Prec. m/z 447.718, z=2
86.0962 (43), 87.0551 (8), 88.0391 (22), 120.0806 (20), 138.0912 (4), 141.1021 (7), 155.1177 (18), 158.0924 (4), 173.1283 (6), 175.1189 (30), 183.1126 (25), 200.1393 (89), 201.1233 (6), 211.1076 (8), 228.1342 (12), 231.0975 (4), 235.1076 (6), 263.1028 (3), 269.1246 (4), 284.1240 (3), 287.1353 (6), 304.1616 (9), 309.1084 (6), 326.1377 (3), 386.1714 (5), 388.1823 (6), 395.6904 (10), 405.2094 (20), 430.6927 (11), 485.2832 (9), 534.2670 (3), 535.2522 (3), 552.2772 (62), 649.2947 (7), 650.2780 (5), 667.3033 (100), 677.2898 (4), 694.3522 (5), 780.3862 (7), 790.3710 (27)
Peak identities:
y1 175.1189
y2 304.1616
y3 405.2094
y4 552.2772
y5 667.3033
y6 780.3862
b2 228.1342
y1-NH3 158.0924
y2-NH3 287.1353
y3-NH3 388.1823
y4-H2O 534.2670
y4-NH3 535.2522
y5-H2O 649.2947
y5-NH3 650.2780
b2-NH3 211.1076
b3-NH3 326.1377
a1 87.0551
a2 200.1393
int. TE 231.0975
int. DF-CO 235.1076
int. DF 263.1028
imm L/I 86.0962
imm D 88.0391
imm F 120.0806
Top hit: NLDFTER (prob. 99%)
PTMs: none
Chemical formula: C38H59N11O14
Explained intensity: 76%
Observed mass: 893.421 Da
Termini: one end was not made by the enzyme

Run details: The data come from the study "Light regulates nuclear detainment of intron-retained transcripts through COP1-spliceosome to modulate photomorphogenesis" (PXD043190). Sample source (organism): Arabidopsis thaliana. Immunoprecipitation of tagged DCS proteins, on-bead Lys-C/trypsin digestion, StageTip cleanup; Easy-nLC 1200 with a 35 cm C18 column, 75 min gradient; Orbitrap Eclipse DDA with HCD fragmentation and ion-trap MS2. The proteins had been digested by trypsin. The method of fragmentation was HCD.